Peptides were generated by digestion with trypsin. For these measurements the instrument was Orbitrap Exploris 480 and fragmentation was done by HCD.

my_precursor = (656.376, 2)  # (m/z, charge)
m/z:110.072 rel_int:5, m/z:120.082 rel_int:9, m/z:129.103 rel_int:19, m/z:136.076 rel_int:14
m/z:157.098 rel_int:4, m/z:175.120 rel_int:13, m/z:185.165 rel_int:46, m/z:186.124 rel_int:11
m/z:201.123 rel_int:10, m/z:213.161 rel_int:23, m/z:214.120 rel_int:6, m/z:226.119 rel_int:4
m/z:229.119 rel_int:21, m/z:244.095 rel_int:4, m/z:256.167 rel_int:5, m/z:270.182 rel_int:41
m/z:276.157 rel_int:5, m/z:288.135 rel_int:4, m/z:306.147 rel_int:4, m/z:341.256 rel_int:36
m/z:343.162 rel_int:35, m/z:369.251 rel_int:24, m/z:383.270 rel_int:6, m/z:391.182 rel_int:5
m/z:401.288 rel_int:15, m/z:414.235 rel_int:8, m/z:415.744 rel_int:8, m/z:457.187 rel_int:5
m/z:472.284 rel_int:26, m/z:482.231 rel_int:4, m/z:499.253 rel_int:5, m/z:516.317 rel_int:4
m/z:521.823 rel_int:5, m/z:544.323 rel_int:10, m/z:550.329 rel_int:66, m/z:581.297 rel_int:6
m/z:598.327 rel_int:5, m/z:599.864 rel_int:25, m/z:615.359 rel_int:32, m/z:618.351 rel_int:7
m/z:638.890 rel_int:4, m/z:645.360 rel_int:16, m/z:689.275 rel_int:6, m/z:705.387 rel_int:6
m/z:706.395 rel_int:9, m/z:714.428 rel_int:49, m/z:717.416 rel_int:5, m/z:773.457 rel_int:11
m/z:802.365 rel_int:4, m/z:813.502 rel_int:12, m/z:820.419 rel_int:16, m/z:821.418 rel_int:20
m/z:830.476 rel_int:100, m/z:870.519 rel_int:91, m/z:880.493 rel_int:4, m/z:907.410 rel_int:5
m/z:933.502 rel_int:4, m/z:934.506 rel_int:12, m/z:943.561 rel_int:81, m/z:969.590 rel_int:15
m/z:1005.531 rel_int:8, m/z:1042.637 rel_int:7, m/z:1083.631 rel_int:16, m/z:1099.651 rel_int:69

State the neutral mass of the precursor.
1310.737 Da = 2 × (m/z − 1.00728).

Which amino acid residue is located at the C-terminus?
R = arginine.

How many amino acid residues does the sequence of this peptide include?
13 residues.

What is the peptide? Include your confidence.
VENVGVVAAQLGR [very strong]

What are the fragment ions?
[(175.120, "y1"), (544.323, "y5"), (615.359, "y6"), (714.428, "y7"), (813.502, "y8"), (870.519, "y9"), (969.590, "y10"), (1083.631, "y11"), (229.119, "b2"), (343.162, "b3"), (499.253, "b5"), (598.327, "b6"), (482.231, "b5-NH3"), (581.297, "b6-NH3"), (201.123, "a2"), (256.167, "int. VGV")]
Further peaks fit a co-eluting peptide: LVGVIGKEDLLR, charge 2, m/z 656.41; its peaks: b2 213.161, b3 270.182, b4 369.251, y3 401.288, y4 516.317, y5 645.360, y6 773.457, y7 830.476, y8 943.561, y9 1042.637, y10 1099.651